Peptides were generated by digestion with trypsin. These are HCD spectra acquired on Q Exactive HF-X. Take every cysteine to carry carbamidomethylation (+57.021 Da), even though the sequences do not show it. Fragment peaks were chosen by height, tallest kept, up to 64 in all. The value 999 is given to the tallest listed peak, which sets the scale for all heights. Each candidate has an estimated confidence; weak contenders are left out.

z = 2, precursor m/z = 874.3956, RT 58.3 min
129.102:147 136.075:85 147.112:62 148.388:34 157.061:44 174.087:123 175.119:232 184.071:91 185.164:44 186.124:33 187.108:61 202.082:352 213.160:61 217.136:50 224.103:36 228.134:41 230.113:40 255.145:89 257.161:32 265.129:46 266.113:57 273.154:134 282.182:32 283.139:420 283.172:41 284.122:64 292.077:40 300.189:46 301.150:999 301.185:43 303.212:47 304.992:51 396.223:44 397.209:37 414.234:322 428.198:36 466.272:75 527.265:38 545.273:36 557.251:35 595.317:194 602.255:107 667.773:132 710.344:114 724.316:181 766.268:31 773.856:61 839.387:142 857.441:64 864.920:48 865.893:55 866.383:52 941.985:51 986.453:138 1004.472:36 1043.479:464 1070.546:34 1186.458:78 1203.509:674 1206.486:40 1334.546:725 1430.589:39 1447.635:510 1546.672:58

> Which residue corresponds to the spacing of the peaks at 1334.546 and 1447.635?
Gap 113.089: leucine or isoleucine (L/I), residue mass 113.084.

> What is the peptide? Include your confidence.
NSVLMCGFEDEYKR (prob. 0.99)

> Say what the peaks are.
* 136.075 = immonium Y
* 174.087 = a2
* 175.119 = y1
* 184.071 = b2-H2O
* 185.164 = internal VL-CO
* 187.108 = internal SV
* 202.082 = b2
* 213.160 = internal VL
* 273.154 = a3
* 282.182 = internal SVL-H2O
* 283.139 = b3-H2O
* 284.122 = b3-NH3
* 292.077 = internal MC
* 300.189 = internal SVL
* 301.150 = b3
* 303.212 = y2
* 396.223 = b4-H2O
* 397.209 = b4-NH3
* 414.234 = b4
* 466.272 = y3
* 527.265 = b5-H2O
* 545.273 = b5
* 595.317 = y4
* 602.255 = y9++
* 667.773 = y10++
* 710.344 = y5
* 724.316 = y11++
* 773.856 = y12++
* 839.387 = y6
* 986.453 = y7
* 1043.479 = y8
* 1203.509 = y9
* 1334.546 = y10
* 1430.589 = y11-NH3
* 1447.635 = y11

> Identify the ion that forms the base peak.
m/z 301.150 = b3; the first 3 residues (NSV), charge 1+.

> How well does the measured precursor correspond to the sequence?
The error is +3.5 ppm, given a calculated m/z of 874.3925.

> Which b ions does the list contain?
b2, b3, b4 and b5.